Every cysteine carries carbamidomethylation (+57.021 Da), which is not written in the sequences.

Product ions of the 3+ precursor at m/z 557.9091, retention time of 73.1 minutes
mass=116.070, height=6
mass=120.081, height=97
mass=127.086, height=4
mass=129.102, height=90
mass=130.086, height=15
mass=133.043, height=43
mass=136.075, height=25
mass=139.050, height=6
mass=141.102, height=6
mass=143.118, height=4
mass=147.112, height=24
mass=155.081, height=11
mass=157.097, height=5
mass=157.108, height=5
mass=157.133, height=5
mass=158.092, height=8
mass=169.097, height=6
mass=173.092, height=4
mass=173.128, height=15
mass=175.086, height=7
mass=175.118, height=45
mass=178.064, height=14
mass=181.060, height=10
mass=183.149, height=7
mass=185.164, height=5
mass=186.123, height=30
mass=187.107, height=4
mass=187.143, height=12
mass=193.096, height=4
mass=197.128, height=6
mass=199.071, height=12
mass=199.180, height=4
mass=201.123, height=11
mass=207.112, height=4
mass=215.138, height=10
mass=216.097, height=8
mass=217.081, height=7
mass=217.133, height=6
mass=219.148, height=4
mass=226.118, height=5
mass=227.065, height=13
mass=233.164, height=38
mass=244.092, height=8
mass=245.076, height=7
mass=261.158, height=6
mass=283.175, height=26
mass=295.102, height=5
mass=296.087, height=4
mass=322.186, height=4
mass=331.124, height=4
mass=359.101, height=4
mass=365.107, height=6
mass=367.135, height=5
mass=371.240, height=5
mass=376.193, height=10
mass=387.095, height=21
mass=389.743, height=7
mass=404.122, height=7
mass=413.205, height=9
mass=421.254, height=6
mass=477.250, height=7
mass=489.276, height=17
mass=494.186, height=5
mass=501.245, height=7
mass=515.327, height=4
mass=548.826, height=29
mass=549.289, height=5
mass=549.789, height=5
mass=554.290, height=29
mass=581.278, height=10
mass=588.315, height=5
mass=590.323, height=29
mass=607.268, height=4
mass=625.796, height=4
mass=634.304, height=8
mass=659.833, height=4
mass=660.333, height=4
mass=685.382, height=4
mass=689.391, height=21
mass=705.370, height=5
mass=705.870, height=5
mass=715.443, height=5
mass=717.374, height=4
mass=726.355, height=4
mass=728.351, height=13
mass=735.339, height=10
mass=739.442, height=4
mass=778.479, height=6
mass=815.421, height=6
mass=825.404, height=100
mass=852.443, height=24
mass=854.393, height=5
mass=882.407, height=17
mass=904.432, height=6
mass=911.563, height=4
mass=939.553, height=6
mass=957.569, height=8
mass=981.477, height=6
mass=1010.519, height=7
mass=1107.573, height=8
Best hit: EDCCPGKPFCVFR
P(correct): 99%
Formula: C71H106N20O21S3; Monoisotopic mass: 1670.7004 Da; Error: +3.1 ppm; Matched intensity: 38%; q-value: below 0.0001; Protein match: Leucine--tRNA ligase, cytoplasmic (LARS1, A0A671UWT6); Measured neutral mass: 1670.705 Da; Order not fixed by the main ion series: E1-D2
Ion assignments:
ion	m/z
Imm-F	120.081
Imm-C(cam)	133.043
y1-H2O	157.108
y1-NH3	158.092
y1	175.118
a2	217.081
b2-H2O	227.065
b2	245.076
PGK internal	283.175
y2	322.186
b3-H2O	387.095
y6(2+)	413.205
y3	421.254
y7(2+)	477.250
y9(2+)	554.290
y4	581.278
y10-NH3(2+)	625.796
y10(2+)	634.304
y5	728.351
y6	825.404
y8	1010.519
y9	1107.573
Likely interfering peptide: RLEIINSLR/2 at m/z 557.34, with y4 489.276, y6 715.443, b6 739.442, b8 939.553, y8 957.569

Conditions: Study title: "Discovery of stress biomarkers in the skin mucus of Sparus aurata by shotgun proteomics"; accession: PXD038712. The sample was taken from Sparus aurata. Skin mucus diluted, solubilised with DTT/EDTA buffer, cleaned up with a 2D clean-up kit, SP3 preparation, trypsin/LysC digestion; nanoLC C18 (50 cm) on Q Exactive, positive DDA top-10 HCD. Protein digestion was performed with trypsin. The instrument in this experiment was Q Exactive.